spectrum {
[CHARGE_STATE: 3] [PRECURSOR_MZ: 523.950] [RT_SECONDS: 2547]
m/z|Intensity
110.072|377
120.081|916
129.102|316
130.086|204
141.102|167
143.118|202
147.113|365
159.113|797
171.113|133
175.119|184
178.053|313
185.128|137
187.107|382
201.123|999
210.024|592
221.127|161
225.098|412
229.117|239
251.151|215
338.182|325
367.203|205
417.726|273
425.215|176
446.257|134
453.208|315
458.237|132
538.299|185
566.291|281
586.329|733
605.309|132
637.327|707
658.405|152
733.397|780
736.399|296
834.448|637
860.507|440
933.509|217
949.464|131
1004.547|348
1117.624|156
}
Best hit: DLSHIAVTFGRPEK
Assignment confidence: 99%
Calculated monoisotopic mass: 1568.8311 Da
Matched intensity: 76%
Cleavages seen: 9 of 13
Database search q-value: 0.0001
Source protein: Large ribosomal subunit protein uL6 alpha-beta domain-containing protein (ASPBRDRAFT_41871, A0A1L9UQW2)
Protein positions: 37-50
Organism: Aspergillus brasiliensis
Precursor neutral mass: 1568.828 Da
Order taken from the database: D1-L2, S3-H4, G10-R11, P12-E13
Annotated peaks: 201.123 -> a(2); 120.081 -> immonium F; 733.397 -> y(6); 586.329 -> y(5); 637.327 -> b(6); 834.448 -> y(7); 225.098 -> int SH; 187.107 -> y(3) 2+; 110.072 -> immonium H; 147.113 -> y(1); 1004.547 -> y(9); 338.182 -> int LSH; 129.102 -> y(1)-H2O; 453.208 -> b(4); 736.399 -> b(7); 566.291 -> b(5); 417.726 -> y(7) 2+; 229.117 -> b(2); 933.509 -> y(8); 251.151 -> int HI; 367.203 -> y(6) 2+; 130.086 -> y(1)-NH3; 143.118 -> int AV-CO; 538.299 -> a(5); 425.215 -> a(4); 1117.624 -> y(10); 185.128 -> int IA; 171.113 -> int AV

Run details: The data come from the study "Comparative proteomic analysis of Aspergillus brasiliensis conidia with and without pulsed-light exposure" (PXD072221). organism=Aspergillus brasiliensis CBS 101740. Proteins briefly migrated in SDS-PAGE, excised as a single band, cysteines alkylated, trypsin digested; label-free LC-MS/MS on a Q Exactive HF. Sample details: strain: CBS 101740; material: conidia; treatment: untreated control; dose: 0 J/cm2. Proteolysis: trypsin. Instrument = Q Exactive HF.